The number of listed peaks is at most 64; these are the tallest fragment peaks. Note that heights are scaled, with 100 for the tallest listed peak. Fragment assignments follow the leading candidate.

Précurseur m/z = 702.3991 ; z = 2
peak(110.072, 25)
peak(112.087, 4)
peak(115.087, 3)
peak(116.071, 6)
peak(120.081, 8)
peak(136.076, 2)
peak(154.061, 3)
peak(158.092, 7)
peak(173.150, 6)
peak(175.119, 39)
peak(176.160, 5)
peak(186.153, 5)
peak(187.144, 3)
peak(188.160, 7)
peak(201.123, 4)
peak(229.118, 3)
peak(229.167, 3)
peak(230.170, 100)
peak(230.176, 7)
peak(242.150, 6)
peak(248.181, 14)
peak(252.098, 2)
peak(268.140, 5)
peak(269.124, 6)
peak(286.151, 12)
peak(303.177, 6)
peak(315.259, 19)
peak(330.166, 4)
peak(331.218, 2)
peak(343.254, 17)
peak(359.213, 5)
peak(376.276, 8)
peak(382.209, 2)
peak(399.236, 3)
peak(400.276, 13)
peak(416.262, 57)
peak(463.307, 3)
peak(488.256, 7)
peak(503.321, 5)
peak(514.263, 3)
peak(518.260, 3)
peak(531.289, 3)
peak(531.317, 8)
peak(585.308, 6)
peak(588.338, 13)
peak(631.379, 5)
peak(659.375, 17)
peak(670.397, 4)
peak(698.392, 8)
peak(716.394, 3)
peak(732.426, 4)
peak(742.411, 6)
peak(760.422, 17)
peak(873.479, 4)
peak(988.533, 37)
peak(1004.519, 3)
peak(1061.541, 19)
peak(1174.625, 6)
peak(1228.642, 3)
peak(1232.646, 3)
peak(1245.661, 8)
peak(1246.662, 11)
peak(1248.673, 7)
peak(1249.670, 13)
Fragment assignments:
mz,ion
175.119,y1
303.177,y2
416.262,y3
531.289,y4
873.479,y8
1004.519,y9
1061.541,y10
343.254,b1
400.276,b2
531.317,b3
588.338,b4
659.375,b5
760.422,b6
988.533,b8
158.092,y1-NH3
286.151,y2-NH3
399.236,y3-NH3
514.263,y4-NH3
742.411,b6-H2O
315.259,a1
503.321,a3
631.379,a5
732.426,a6
201.123,internal LD-CO
229.118,internal LD
242.150,internal IQ
330.166,internal TLD
112.087,imm. R-NH3
230.170,tag ion
Proposed sequence: (+229.16)-IGMGATLDIQR
Posterior probability: 99%
Molecular formula: C57[13C]4H107N16[15N]O18S
Calculated mass: 1402.7805 Da
Explained intensity: 67%
Bonds covered: 10 of 10
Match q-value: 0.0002
Protein match: Ubiquitin-associated domain-containing protein 2 (UBAC2, Q8NBM4)
Observed mass: 1402.784 Da
Order taken from the database: none

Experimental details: The sample material stems from Homo sapiens. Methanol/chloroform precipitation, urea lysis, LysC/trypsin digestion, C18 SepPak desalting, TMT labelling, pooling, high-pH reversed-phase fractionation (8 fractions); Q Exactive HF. Sample details: run type: fraction series; material: cells; fraction: 5. Protease used: trypsin. Precursors were fragmented using HCD; instrument: Q Exactive HF.